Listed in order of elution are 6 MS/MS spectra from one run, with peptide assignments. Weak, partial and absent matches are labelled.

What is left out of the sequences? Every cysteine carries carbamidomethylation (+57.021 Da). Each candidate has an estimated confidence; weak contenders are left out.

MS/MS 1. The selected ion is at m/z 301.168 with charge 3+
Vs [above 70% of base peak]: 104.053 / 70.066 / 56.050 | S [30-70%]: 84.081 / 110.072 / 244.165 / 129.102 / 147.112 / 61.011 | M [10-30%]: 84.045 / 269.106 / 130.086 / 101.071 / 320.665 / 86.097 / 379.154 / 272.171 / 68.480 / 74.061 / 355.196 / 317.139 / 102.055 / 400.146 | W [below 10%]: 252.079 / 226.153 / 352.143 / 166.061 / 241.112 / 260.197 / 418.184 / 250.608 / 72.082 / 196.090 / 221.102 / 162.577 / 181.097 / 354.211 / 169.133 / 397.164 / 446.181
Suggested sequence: RCEPVLK
Confidence: likely, 80%
Neutral mass: 900.482 Da
Fragment ions:
147.11: y1+
74.06: y1++
260.20: y2+
317.14: b2+
446.18: b3+
129.10: y1-H2O+
130.09: y1-NH3+
418.18: a3+
70.07: imm. P
72.08: imm. V
84.05: imm. E-H2O
84.08: imm. K-NH3
86.10: imm. L/I
102.06: imm. E

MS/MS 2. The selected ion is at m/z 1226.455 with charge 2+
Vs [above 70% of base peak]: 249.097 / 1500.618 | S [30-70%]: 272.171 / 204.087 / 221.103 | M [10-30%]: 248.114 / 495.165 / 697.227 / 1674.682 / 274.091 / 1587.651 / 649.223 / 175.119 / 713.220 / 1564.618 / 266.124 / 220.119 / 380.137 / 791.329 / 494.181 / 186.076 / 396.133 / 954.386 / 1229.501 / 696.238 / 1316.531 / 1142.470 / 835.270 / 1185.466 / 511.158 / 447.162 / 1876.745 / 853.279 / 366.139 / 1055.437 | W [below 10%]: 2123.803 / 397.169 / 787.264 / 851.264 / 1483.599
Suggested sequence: QHMDSDSSPSSSSTYCNQM(ox)MR
Confidence: unlikely, 30%
Close rivals: QHMDSDSSPSSSSTYCNQMM(ox)R, unlikely, 30%
Neutral mass: 2450.895 Da
Fragment ions, assuming the first:
175.12: y1+
1564.62: y13+
266.12: b2+
397.17: b3+
791.33: y6-CH4SO+
954.39: y7-CH4SO+
1055.44: y8-CH4SO+
1142.47: y9-CH4SO+
1229.50: y10-CH4SO+
1316.53: y11-CH4SO+
1500.62: y13-CH4SO+
1587.65: y14-CH4SO+
1674.68: y15-CH4SO+
1876.75: y17-CH4SO+
248.11: b2-H2O+
249.10: b2-NH3+
380.14: b3-NH3+
494.18: b4-H2O+
495.17: b4-NH3+
696.24: b6-H2O+
697.23: b6-NH3+

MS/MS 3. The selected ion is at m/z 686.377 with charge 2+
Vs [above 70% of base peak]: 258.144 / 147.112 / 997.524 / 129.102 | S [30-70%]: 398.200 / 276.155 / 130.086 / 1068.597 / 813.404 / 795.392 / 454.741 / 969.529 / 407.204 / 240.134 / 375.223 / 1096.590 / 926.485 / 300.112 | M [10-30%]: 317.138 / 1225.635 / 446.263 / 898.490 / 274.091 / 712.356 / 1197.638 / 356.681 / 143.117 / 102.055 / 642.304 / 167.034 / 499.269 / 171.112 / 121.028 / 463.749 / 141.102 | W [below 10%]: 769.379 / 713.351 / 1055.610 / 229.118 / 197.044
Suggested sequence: CRPINATLAVEK
Confidence: confident, 99%
Calculated monoisotopic mass: 1370.7340 Da | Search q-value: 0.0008 | Neutral mass: 1370.739 Da
Fragment ions:
147.11: y1+
276.16: y2+
375.22: y3+
446.26: y4+
1055.61: y10+
317.14: b2+
712.36: b6+
356.68: b6++
813.40: b7+
407.20: b7++
926.49: b8+
463.75: b8++
997.52: b9+
499.27: b9++
1096.59: b10+
1225.64: b11+
129.10: y1-H2O+
130.09: y1-NH3+
258.14: y2-H2O+
300.11: b2-NH3+
795.39: b7-H2O+
398.20: b7-H2O++
454.74: b8-H2O++
898.49: a8+
969.53: a9+
1068.60: a10+
1197.64: a11+
143.12: int. AV-CO
171.11: int. AV
229.12: int. VE
102.06: imm. E

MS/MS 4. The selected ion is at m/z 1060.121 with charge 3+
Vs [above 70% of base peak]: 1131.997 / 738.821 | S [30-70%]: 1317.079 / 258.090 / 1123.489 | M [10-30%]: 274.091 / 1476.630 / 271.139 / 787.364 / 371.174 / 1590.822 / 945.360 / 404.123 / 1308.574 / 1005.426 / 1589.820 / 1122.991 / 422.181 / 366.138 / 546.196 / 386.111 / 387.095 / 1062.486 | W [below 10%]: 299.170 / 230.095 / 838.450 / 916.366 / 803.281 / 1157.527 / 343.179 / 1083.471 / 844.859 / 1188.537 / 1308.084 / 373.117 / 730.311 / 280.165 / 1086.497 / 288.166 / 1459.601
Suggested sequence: AAQCDPCIPGVSFSPDHHTRPHCESCR
Confidence: probable, 90%
Calculated monoisotopic mass: 3177.3386 Da | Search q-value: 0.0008 | Neutral mass: 3177.341 Da
Fragment ions:
422.18: y3+
945.36: y7+
1476.63: y11+
738.82: y11++
844.86: y13++
1005.43: y16++
1083.47: y18++
1132.00: y19++
1188.54: y20++
1317.08: y22++
271.14: b3+
546.20: b5+
803.28: b7+
916.37: b8+
1459.60: y11-NH3+
730.31: y11-NH3++
1122.99: y19-H2O++
1123.49: y19-NH3++
1308.08: y22-H2O++
1308.57: y22-NH3++
230.10: int. PC-CO
258.09: int. PC
371.17: int. PCI
373.12: int. CDP
404.12: int. QCD

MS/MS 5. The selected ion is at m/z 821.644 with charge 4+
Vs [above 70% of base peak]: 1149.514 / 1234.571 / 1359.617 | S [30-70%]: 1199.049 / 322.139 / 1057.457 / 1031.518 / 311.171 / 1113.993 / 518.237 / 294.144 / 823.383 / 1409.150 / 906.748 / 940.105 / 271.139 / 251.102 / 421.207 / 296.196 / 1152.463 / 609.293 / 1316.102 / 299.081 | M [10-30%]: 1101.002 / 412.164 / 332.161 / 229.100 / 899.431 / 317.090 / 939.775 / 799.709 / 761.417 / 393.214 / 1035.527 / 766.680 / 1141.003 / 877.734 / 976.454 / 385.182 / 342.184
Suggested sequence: GVNPVVSYAVALSCQCALCRRSTTDCGGPK
Confidence: probable, 90%
Calculated monoisotopic mass: 3282.5366 Da | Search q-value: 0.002 | Neutral mass: 3282.547 Da
Fragment ions:
518.24: y5+
1057.46: y18++
1113.99: y19++
1149.51: y20++
766.68: y20+++
1199.05: y21++
799.71: y21+++
823.38: y22+++
1316.10: y23++
877.73: y23+++
1359.62: y24++
906.75: y24+++
1409.15: y25++
939.78: y25+++
271.14: b3+
609.29: y11-NH3++
1141.00: y20-NH3++
251.10: int. SY
296.20: int. PVV
311.17: int. VNP
322.14: int. SYA
421.21: int. VSYA
940.11: y25+++ M+1

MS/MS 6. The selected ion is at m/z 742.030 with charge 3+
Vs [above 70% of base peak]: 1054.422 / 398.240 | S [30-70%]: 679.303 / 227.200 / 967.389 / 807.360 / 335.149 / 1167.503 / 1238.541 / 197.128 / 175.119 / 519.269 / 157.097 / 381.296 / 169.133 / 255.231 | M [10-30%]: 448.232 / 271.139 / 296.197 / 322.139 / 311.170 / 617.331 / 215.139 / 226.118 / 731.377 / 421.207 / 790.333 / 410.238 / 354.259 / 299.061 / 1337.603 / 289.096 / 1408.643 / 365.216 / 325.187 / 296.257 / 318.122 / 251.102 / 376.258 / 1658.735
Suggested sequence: GVNPVVSYAVALSCQCALCR
Confidence: confident, 99%
Calculated monoisotopic mass: 2223.0599 Da | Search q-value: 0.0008 | Neutral mass: 2223.068 Da
Fragment ions:
175.12: y1+
335.15: y2+
448.23: y3+
519.27: y4+
679.30: y5+
807.36: y6+
967.39: y7+
1054.42: y8+
1167.50: y9+
1238.54: y10+
1337.60: y11+
1408.64: y12+
1658.74: y14+
157.10: b2+
271.14: b3+
318.12: y2-NH3+
790.33: y6-NH3+
169.13: int. PV-CO
197.13: int. PV
251.10: int. SY
289.10: int. CQ
296.20: int. PVV
311.17: int. VNP
322.14: int. SYA
410.24: int. VNPV
421.21: int. VSYA
617.33: int. PVVSYA

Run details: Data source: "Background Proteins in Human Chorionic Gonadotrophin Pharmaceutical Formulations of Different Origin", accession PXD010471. Species sampled: Homo sapiens. Proteolysis was carried out with trypsin. Setup: Q Exactive, HCD.